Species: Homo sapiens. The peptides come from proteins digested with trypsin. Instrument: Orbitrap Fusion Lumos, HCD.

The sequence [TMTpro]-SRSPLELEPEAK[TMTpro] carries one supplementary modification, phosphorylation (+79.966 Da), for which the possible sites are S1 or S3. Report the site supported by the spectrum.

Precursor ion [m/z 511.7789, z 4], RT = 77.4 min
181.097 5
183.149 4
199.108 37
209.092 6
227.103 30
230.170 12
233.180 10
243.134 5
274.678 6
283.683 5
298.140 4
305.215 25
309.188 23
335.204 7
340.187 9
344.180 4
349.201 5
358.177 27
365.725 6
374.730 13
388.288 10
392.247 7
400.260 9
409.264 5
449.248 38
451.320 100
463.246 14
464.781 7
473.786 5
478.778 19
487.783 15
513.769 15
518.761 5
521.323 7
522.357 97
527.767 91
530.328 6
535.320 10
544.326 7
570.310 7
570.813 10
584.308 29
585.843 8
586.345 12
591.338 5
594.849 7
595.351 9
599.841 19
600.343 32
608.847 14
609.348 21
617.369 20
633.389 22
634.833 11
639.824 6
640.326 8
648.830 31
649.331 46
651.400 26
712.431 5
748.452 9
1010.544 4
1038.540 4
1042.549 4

The modified site is S3, giving [TMTpro]-SRS[Phospho]PLELEPEAK[TMTpro]. It is S3, and not S1, that fits b2^2+ at 274.678 and b1 at 392.247.

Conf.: almost certain
Identified fragments: 451.320 y1, 522.357 y2, 527.767 b6^2+, 649.331 b8^2+ iso1, 199.108 EP-28 internal, 648.830 b8^2+, 227.103 EP internal, 584.308 b7^2+, 358.177 b3^2+, 651.400 y3, 305.215 tag ion, 309.188 b3-98^2+, 633.389 y3-18, 617.369 b3-98, 478.778 b6-98^2+, 599.841 b8-98^2+, 463.246 b5^2+, 374.730 y4^2+, 535.320 b7-98^2+, 340.187 PLE internal, 748.452 y4, 640.326 b8-18^2+ iso1, 392.247 b1, 639.824 b8-18^2+, 365.725 y4-18^2+, 209.092 EP-18 internal, 274.678 b2^2+, 518.761 b6-18^2+, 243.134 LE internal, 298.140 PEA internal